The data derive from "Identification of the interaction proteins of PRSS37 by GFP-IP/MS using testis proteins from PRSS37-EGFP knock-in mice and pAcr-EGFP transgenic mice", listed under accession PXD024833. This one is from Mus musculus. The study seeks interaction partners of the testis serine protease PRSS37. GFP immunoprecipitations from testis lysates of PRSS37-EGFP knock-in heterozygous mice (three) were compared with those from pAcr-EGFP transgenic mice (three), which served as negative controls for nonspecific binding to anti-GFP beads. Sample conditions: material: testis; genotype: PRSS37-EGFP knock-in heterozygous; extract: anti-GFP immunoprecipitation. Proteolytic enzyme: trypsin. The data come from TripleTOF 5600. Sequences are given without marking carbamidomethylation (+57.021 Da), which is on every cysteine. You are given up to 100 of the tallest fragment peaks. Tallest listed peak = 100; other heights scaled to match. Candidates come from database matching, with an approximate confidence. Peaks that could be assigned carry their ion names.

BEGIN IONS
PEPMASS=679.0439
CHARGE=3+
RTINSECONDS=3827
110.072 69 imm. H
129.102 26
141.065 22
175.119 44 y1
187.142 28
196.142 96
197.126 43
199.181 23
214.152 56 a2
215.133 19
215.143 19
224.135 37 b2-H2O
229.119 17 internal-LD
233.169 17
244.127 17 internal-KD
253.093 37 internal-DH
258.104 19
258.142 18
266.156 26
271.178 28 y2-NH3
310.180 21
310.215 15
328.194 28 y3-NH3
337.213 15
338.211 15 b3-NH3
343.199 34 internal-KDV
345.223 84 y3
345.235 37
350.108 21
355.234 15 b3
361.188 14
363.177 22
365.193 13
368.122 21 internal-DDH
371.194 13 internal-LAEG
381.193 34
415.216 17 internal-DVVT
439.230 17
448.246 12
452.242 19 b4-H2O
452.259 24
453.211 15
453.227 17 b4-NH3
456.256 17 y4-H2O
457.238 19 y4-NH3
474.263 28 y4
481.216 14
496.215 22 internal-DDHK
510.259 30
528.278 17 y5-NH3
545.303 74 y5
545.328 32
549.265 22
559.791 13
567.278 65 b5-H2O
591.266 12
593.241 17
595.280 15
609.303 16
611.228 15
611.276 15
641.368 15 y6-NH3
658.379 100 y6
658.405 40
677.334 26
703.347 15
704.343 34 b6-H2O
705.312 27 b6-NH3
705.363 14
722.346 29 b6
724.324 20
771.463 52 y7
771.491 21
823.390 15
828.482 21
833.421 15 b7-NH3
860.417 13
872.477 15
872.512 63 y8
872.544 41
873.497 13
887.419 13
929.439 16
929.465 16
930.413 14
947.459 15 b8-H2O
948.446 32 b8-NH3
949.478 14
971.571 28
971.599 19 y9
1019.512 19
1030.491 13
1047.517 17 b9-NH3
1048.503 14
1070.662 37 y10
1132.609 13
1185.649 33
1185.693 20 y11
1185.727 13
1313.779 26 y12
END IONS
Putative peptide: QLLDDHKDVVTLLAEGLR (prob. 99%)
PTMs: none; Chemical formula: C89H151N25O29; Calculated monoisotopic mass: 2034.1110 Da; Precursor error: -0.5 ppm; Cleavages seen: 12 of 17; From protein: Branched-chain alpha-ketoacid dehydrogenase kinase (Bckdk, O55028); Location: 157-174; Species: Mus musculus; Residues whose order the peaks leave open: Q1-L3, D4-H6, G16-L17